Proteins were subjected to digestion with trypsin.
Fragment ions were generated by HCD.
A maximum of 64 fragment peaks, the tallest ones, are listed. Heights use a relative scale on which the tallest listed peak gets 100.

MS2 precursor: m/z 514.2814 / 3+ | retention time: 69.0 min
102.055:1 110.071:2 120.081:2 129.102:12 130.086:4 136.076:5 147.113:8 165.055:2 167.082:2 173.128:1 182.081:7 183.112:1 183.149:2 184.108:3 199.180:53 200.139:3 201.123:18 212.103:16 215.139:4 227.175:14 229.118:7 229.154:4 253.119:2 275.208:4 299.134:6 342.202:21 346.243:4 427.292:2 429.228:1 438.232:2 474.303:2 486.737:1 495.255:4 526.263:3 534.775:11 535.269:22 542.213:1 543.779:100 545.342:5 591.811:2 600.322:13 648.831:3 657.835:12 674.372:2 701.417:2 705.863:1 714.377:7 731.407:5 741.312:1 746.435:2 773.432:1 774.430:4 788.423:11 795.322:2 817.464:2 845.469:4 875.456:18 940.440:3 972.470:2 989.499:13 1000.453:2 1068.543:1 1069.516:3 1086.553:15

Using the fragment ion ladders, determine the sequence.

The 3+ precursor at m/z 514.2814 corresponds to a neutral mass of 1539.822 Da.

y ions, from the C-terminus, starting at water plus a proton (19.018):
y1 147.113: +128.095 = K
y2 275.208: +128.095 = K
y3 346.243: +71.035 = A
y4 474.303: +128.060 = Q
y5 545.342: +71.039 = A
y? 731.407: +186.065 = a gap that could be W, or A + D, or E + G
y? 788.423: +57.016 = G
y? 875.456: +87.033 = S
y? 989.499: +114.043 = N
y? 1086.553: +97.054 = P
Going from the last y ion to the whole peptide (MH+): 454.28 = a gap that this step does not resolve

From a start of one proton (1.007), the b ions read from the N-terminal end:
b2 227.175: +226.168 = perhaps L/I + L/I
b3 342.202: +115.027 = D

Joining the ladders at b 342.202 and y 1086.553: 113.08 = L/I

These steps get as far as <226.168>DLPNSG<186.065>AQAKK, leaving the gaps open. L = Leu or Ile.

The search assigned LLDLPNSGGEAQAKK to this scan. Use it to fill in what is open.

LL weighs 226.168, for the gap of 226.168.
GE weighs 186.064, for the gap of 186.065.
The peptide's calculated mass is 1539.826 Da.

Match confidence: 0.99
Interpreted peaks: 147.113 (y1+), 275.208 (y2+), 346.243 (y3+), 474.303 (y4+), 545.342 (y5+), 731.407 (y7+), 788.423 (y8+), 875.456 (y9+), 438.232 (y9++), 989.499 (y10+), 495.255 (y10++), 1086.553 (y11+), 543.779 (y11++), 600.322 (y12++), 657.835 (y13++), 714.377 (y14++), 227.175 (b2+), 342.202 (b3+), 129.102 (y1-H2O+), 130.086 (y1-NH3+), 429.228 (y9-H2O++), 972.470 (y10-NH3+), 486.737 (y10-NH3++), 1068.543 (y11-H2O+), 1069.516 (y11-NH3+), 534.775 (y11-H2O++), 535.269 (y11-NH3++), 591.811 (y12-NH3++), 648.831 (y13-H2O++), 705.863 (y14-NH3++), 199.180 (a2+), 184.108 (int. PN-CO), 200.139 (int. AK), 201.123 (int. LD-CO), 212.103 (int. PN), 229.118 (int. LD), 299.134 (int. PNS), 102.055 (imm E)